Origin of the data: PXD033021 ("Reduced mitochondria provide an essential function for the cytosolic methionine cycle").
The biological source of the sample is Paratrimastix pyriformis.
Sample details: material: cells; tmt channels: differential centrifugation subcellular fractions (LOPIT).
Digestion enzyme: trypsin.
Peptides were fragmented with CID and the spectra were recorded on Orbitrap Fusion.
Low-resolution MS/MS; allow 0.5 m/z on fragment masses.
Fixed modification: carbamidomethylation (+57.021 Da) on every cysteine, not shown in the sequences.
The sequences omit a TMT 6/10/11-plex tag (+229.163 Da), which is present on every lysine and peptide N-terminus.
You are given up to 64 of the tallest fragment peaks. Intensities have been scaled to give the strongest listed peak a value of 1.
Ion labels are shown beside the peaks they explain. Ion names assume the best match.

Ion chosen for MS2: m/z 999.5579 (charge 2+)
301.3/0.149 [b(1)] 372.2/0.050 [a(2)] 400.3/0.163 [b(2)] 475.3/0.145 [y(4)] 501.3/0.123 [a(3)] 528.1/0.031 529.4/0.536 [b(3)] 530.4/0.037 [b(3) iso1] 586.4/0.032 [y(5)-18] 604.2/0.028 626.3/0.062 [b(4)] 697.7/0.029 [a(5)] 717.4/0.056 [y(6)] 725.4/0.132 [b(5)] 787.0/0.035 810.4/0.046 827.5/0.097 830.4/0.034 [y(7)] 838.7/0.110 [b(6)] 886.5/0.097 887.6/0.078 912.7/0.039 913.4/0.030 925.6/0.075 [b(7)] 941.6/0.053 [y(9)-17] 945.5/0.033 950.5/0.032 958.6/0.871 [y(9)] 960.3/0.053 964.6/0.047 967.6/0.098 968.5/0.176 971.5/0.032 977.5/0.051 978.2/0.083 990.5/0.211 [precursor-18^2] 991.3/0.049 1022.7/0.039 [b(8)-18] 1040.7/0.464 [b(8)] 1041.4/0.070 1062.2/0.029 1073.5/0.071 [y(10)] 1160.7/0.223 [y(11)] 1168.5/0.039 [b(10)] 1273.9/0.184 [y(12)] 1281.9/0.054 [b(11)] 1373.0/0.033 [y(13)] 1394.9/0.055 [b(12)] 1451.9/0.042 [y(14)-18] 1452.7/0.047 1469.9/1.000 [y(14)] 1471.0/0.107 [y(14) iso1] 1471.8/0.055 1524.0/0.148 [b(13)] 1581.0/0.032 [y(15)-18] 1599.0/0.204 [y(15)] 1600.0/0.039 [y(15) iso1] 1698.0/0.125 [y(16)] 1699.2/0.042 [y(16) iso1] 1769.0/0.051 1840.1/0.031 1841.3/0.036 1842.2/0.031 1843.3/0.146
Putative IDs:
* AVEPVLSDAGLLEATQR [99%]
Molecular formula: C84[13C]4H149N22[15N]O29
Precursor mass error: +0.8 ppm
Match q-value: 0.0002
From protein: E3 ubiquitin-protein ligase (PAPYR_5673, A0ABQ8UGX6)
Taxon: Paratrimastix pyriformis
Residues whose order the peaks leave open: A9-G10, A14-R17